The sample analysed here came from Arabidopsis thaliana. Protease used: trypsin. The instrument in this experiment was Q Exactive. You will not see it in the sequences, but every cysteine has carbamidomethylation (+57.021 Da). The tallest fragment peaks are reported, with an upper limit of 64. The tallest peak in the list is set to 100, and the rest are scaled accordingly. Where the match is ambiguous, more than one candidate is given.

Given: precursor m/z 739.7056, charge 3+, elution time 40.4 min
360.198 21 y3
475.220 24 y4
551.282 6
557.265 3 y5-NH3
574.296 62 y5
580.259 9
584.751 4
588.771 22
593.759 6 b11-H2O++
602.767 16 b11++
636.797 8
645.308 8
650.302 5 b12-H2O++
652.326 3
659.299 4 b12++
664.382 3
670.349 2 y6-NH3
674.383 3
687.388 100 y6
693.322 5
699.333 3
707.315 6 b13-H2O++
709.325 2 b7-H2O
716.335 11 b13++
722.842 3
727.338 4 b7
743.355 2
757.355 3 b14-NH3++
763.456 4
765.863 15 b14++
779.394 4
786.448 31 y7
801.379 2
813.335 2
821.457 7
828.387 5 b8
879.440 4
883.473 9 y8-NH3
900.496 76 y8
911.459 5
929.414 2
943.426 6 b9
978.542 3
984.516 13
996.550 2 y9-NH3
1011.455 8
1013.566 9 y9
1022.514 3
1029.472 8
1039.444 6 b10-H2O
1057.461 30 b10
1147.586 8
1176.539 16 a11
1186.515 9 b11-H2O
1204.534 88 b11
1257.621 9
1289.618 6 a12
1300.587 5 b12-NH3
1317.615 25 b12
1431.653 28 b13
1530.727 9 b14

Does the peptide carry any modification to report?
Yes, this peptide carries formylation on S9.

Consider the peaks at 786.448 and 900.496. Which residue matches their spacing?
The step is 114.048; asparagine (N) has residue mass 114.043 and matches it.

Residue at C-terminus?
Arginine, symbol R.

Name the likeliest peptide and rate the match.
SSSLQSHTS[Formyl]NFLNVLVDANR (0.85)

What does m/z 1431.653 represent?
The identity of the m/z 1431.653 peak is b13: the first 13 residues (SSSLQSHTSNFLN), charge 1+.

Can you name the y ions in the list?
y3, y4, y5, y6, y7, y8 and y9.

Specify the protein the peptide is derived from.
ATP synthase subunit delta, chloroplastic (ATPD, Q9SSS9), residues 112 to 131.